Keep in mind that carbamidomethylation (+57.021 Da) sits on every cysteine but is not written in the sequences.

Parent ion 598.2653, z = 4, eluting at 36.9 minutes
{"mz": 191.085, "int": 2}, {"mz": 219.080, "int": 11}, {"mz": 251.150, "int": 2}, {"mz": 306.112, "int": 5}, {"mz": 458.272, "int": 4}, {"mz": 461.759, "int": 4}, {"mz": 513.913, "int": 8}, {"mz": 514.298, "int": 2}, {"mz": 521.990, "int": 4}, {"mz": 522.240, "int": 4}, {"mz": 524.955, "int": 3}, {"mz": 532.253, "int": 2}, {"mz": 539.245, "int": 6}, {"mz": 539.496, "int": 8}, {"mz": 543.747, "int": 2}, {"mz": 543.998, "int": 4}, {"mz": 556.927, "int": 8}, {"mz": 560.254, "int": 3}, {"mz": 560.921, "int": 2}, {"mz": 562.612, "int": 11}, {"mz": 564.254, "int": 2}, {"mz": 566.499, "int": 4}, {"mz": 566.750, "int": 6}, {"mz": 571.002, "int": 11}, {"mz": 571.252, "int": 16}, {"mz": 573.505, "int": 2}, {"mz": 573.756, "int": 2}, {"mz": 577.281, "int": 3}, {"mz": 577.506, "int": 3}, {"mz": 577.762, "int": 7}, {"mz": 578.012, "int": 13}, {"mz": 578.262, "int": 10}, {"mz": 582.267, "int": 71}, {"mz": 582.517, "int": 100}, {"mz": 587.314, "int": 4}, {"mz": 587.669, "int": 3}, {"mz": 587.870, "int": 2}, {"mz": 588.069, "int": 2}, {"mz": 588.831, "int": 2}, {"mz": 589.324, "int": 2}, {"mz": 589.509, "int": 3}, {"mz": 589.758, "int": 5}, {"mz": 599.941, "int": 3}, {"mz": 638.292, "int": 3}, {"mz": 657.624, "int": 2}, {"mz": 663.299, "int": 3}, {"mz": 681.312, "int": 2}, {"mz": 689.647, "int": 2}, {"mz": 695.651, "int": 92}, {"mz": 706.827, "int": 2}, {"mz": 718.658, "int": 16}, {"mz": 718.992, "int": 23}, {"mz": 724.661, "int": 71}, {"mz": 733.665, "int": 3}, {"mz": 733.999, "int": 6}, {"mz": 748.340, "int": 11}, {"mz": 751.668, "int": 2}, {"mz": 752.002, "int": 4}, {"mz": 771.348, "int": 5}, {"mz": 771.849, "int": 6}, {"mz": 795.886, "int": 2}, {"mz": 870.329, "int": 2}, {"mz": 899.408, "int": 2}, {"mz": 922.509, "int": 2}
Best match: M[+15.9949]ASPW[+3.9949]EESSNRQNEHEVSPR [40%]
Fragment annotation:
- 458.272: y_4
- 587.314: y_5
- 513.913: y_13^3
- 556.927: y_14^3
- 899.408: y_15^2
- 599.941: y_15^3
- 663.299: y_16^3
- 695.651: y_17^3
- 521.990: y_17^4
- 724.661: y_18^3
- 543.747: y_18^4
- 748.340: y_19^3
- 219.080: b_2
- 306.112: b_3
- 191.085: a_2
- 582.267: p-CH4SO^4
- 522.240: y_17^4 isotope
- 543.998: y_18^4 isotope
- 582.517: p-CH4SO^4 isotope

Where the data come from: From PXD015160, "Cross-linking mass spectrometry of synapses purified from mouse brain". The sample was prepared from Mus musculus. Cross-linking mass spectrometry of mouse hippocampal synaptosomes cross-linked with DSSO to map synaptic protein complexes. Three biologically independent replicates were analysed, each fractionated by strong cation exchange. Experimental condition: material: hippocampal synaptosomes; treatment: DSSO cross-linking. For digestion, trypsin was used. Instrument = LTQ Orbitrap; fragmentation = CID.